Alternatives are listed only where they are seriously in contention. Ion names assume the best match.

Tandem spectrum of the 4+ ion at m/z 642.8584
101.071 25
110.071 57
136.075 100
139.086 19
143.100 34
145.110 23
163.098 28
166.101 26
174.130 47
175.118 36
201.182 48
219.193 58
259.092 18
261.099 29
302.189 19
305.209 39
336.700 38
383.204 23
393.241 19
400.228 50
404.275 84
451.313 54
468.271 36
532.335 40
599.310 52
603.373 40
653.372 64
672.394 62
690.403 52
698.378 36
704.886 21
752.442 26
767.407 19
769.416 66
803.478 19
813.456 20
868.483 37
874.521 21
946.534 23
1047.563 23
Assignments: y1 451.313, y4 752.442, y7 1047.563, y10^2+ 704.886, b1 404.275, b2 532.335, b3 603.373, b4 690.403, b5 803.478, b6 874.521, b4-H2O 672.394, imm(Q) 101.071, imm(H) 110.071, tag ion 305.209
Best hit: [iTRAQ8plex]-VQASLAANTFTITGHAETK[iTRAQ8plex] (firm, 99%)
Intensity explained: 37%; Bond coverage: 10 of 18

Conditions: The sample was digested using trypsin. Spectra from Q Exactive.